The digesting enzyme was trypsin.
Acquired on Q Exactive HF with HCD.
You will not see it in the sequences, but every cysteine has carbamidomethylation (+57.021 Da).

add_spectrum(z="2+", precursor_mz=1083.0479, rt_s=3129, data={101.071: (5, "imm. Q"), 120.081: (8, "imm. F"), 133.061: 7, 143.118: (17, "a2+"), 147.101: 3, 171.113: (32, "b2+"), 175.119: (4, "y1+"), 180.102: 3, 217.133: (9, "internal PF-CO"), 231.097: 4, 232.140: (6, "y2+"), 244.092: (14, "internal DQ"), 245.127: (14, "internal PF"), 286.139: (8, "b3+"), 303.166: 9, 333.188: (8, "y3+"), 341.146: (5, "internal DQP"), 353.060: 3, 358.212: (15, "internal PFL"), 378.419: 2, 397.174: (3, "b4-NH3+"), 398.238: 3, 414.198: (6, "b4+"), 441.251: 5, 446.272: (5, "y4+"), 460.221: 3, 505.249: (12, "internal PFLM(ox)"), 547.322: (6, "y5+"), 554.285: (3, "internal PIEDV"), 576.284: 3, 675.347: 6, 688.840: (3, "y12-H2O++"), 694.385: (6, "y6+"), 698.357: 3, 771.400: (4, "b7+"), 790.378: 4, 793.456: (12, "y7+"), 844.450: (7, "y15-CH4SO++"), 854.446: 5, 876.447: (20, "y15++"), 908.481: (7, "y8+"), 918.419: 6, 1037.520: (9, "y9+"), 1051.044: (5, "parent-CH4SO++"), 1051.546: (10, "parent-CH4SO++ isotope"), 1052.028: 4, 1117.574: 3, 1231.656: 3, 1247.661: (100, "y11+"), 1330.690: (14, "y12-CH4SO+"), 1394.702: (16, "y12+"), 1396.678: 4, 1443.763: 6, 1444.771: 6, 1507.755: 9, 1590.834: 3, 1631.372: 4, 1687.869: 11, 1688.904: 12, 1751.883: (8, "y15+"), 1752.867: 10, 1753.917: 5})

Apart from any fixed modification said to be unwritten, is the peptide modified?
Yes, the following: oxidation on M8.

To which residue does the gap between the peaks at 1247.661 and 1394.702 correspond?
That is a gap of 147.041, so it matches methionine (M) with oxidation (residue mass 147.035).

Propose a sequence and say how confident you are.
AVDQPFLM(ox)PIEDVFTITGR
Estimated probability: 0.99
Not ruled out: n/a

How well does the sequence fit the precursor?
Error -2.9 ppm vs. calculated m/z 1083.0510.

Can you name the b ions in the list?
b2, b3, b4 and b7.